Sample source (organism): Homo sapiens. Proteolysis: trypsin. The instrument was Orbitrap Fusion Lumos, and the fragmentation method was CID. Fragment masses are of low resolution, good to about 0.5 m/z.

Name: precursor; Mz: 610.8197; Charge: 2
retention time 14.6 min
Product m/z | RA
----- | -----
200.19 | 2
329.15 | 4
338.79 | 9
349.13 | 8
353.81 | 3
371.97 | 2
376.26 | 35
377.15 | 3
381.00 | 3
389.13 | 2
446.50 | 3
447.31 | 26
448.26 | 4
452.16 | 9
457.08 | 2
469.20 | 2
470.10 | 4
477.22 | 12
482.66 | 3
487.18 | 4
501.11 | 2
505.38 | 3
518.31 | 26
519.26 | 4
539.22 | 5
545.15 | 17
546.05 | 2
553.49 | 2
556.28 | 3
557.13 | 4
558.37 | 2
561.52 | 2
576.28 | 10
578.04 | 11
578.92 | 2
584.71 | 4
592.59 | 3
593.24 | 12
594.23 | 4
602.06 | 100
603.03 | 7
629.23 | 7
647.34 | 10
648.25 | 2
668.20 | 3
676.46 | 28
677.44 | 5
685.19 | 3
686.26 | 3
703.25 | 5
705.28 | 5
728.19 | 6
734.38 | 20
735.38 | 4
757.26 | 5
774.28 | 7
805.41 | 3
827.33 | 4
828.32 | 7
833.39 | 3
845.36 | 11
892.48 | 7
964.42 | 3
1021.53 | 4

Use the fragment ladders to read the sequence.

Precursor m/z = 610.8197, charge = 2+, neutral mass = 1219.625 Da.

y series | from C-terminus | start H2O + H+ (19.018):
y1 376.26: +357.24 = K(+229.16)
y2 447.31: +71.05 = A
y3 518.31: +71.00 = A
y4 647.34: +129.03 = E
y5 734.38: +87.04 = S
y6 805.41: +71.03 = A
y7 892.48: +87.07 = S
y8 1021.53: +129.05 = E
Remainder from the last y ion to MH+: 199.10 = a gap that may be A + Q (this step gives no order)

b series read N-terminus first; origin at a proton (1.007):
b(n) 329.15: +328.14 = a stretch of undetermined residues
b(n) 487.18: +158.03 = a gap that may be A + S, or G + T (this step gives no order)
b(n) 703.25: +216.07 = a gap that may be D + T, or E + S (this step gives no order)
b(n) 774.28: +71.03 = A
b(n) 845.36: +71.08 = A
Taking water and the last b ion from MH+ leaves 357.26 = K(+229.16)

These singly charged ions give only part of the sequence: <gap 199.10>ESASEAAK[TMT6plex].

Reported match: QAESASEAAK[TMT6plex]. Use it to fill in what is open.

199.10: QA, 199.096 by calculation
The whole peptide comes to 1219.625 Da, against 1219.625 measured.

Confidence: very strong, 99%
Annotation: y1 376.26; y2 447.31; y3 518.31; y4 647.34; y5 734.38; y6 805.41; y7 892.48; y8 1021.53; b3 329.15; b5 487.18; b7 703.25; b8 774.28; b9 845.36; b5-H2O 469.20; b5-NH3 470.10; b6-H2O 556.28; b6-NH3 557.13; b7-H2O 685.19; b8-NH3 757.26; b9-H2O 827.33; b9-NH3 828.32; precursor-H2O^2+ 602.06; y1 isotope 377.15; y2 isotope 448.26; y3 isotope 519.26; y4 isotope 648.25; y5 isotope 735.38